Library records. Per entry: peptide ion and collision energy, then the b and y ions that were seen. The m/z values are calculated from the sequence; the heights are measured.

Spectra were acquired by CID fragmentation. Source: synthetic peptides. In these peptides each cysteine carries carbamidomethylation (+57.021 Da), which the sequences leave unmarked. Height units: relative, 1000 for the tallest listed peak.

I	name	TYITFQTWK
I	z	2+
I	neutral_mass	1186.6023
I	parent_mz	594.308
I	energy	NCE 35
265.118 / 419 = b2+; 333.192 / 69 = y2+;
355.187 / 1 = y5++; 378.202 / 147 = b3+;
434.240 / 91 = y3+; 462.253 / 90 = y7++;
479.250 / 90 = b4+; 543.785 / 29 = y8++;
562.298 / 100 = y4+; 626.318 / 23 = b5+;
709.367 / 209 = y5+; 754.377 / 42 = b6+;
810.414 / 690 = y6+; 855.425 / 31 = b7+;
923.499 / 1000 = y7+; 1041.504 / 28 = b8+;
1086.562 / 4 = y8+

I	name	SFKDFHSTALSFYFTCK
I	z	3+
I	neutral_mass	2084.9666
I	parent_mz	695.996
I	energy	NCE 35
235.108 / 77 = b2+; 278.133 / 4 = y4++;
307.143 / 64 = y2+; 313.153 / 10 = b5++;
363.203 / 33 = b3+; 381.682 / 106 = b6++;
408.191 / 114 = y3+; 425.198 / 114 = b7++;
433.199 / 42 = y6++; 475.722 / 117 = b8++;
476.715 / 65 = y7++; 478.230 / 238 = b4+;
511.241 / 304 = b9++; 533.257 / 43 = y8++;
555.260 / 388 = y4+; 567.783 / 695 = b10++;
568.776 / 59 = y9++; 611.299 / 442 = b11++;
619.300 / 120 = y10++; 625.298 / 104 = b5+;
684.833 / 483 = b12++; 718.323 / 524 = y5+;
731.345 / 105 = y12++; 762.357 / 169 = b6+;
766.364 / 213 = b13++; 804.879 / 253 = y13++;
839.899 / 239 = b14++; 849.389 / 110 = b7+;
862.393 / 138 = y14++; 865.391 / 501 = y6+;
890.422 / 185 = b15++; 926.440 / 399 = y15++;
950.437 / 46 = b8+; 952.423 / 1000 = y7+;
970.438 / 134 = b16++; 999.975 / 26 = y16++;
1021.474 / 71 = b9+; 1065.507 / 344 = y8+;
1134.558 / 72 = b10+; 1136.544 / 146 = y9+;
1221.590 / 29 = b11+; 1237.592 / 87 = y10+;
1324.624 / 107 = y11+; 1368.658 / 13 = b12+;
1531.722 / 2 = b13+; 1608.752 / 2 = y13+

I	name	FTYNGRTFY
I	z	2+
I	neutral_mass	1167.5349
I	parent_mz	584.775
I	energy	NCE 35
182.081 / 99 = y1+; 249.123 / 372 = b2+;
322.164 / 1 = y5++; 329.150 / 85 = y2+;
370.180 / 10 = b6++; 379.185 / 11 = y6++;
412.187 / 53 = b3+; 420.704 / 24 = b7++;
430.197 / 41 = y3+; 460.717 / 460 = y7++;
494.238 / 359 = b8++; 511.241 / 87 = y8++;
526.230 / 93 = b4+; 583.251 / 1 = b5+;
586.298 / 1 = y4+; 643.320 / 396 = y5+;
739.352 / 215 = b6+; 757.363 / 533 = y6+;
840.400 / 144 = b7+; 920.426 / 1000 = y7+;
987.468 / 349 = b8+; 1021.474 / 82 = y8+

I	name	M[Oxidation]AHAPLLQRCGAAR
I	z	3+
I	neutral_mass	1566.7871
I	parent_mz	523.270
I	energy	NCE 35
159.100 / 3 = y3++; 175.119 / 31 = y1+;
178.573 / 2 = b3++; 214.092 / 6 = b4++;
219.080 / 41 = b2+; 246.156 / 11 = y2+;
262.618 / 6 = b5++; 317.193 / 4 = y3+;
319.160 / 5 = b6++; 356.139 / 102 = b3+;
374.215 / 23 = y4+; 375.702 / 13 = b7++;
427.176 / 103 = b4+; 439.731 / 7 = b8++;
466.248 / 30 = y8++; 517.782 / 105 = b9++;
522.790 / 1 = y9++; 524.229 / 1 = b5+;
534.245 / 28 = y5+; 571.317 / 905 = y10++;
597.797 / 29 = b10++; 606.835 / 1000 = y11++;
626.308 / 7 = b11++; 637.313 / 33 = b6+;
661.826 / 44 = b12++; 675.365 / 773 = y12++;
690.346 / 14 = y6+; 697.345 / 87 = b13++;
710.883 / 159 = y13++; 750.397 / 19 = b7+;
818.405 / 7 = y7+; 878.455 / 5 = b8+;
931.489 / 1 = y8+; 1141.626 / 1 = y10+;
1194.587 / 1 = b10+

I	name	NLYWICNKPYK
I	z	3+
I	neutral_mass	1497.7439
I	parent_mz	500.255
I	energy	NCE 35
147.113 / 1 = y1+; 204.118 / 1 = y3++;
228.134 / 119 = b2+; 268.166 / 1 = y4++;
310.176 / 1 = y2+; 325.187 / 4 = y5++;
391.198 / 59 = b3+; 405.202 / 32 = y6++;
407.229 / 10 = y3+; 461.744 / 53 = y7++;
535.324 / 2 = y4+; 546.768 / 4 = b8++;
554.784 / 188 = y8++; 577.277 / 8 = b4+;
595.295 / 1 = b9++; 636.316 / 1000 = y9++;
649.367 / 5 = y5+; 690.361 / 4 = b5+;
692.858 / 60 = y10++; 809.397 / 3 = y6+;
850.392 / 1 = b6+; 922.482 / 3 = y7+;
964.435 / 1 = b7+; 1092.530 / 1 = b8+;
1108.561 / 1 = y8+; 1189.582 / 1 = b9+

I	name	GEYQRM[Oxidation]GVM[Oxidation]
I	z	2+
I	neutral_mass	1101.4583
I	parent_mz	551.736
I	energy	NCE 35
166.053 / 150 = y1+; 187.071 / 35 = b2+;
265.122 / 33 = y2+; 313.143 / 1 = y5++;
322.143 / 57 = y3+; 350.135 / 64 = b3+;
377.173 / 11 = y6++; 391.169 / 2 = b6++;
419.679 / 6 = b7++; 458.704 / 1000 = y7++;
469.179 / 313 = y4+; 469.213 / 313 = b8++;
478.193 / 85 = b4+; 523.226 / 19 = y8++;
625.280 / 376 = y5+; 634.294 / 163 = b5+;
753.338 / 213 = y6+; 781.330 / 154 = b6+;
838.351 / 65 = b7+; 916.402 / 124 = y7+;
937.420 / 840 = b8+

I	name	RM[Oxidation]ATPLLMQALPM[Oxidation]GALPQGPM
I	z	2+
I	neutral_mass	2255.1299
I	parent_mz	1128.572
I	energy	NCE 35
375.181 / 12 = b3+; 529.244 / 309 = y5+;
565.296 / 22 = b10++; 642.328 / 48 = y6+;
670.365 / 46 = b12++; 686.365 / 6 = b6+;
713.365 / 13 = y7+; 770.387 / 8 = y8+;
799.449 / 51 = b7+; 864.454 / 122 = b16++;
917.422 / 34 = y9+; 930.490 / 50 = b8+;
977.010 / 132 = b18++; 1005.520 / 124 = b19++;
1014.475 / 1000 = y10+; 1054.047 / 116 = b20++;
1058.549 / 71 = b9+; 1198.596 / 27 = y12+;
1242.670 / 873 = b11+; 1326.654 / 62 = y13+;
1339.723 / 34 = b12+; 1457.695 / 31 = y14+;
1543.779 / 20 = b14+; 1570.779 / 89 = y15+;
1614.816 / 83 = b15+; 1727.901 / 413 = b16+;
1780.916 / 58 = y17+; 1881.964 / 12 = y18+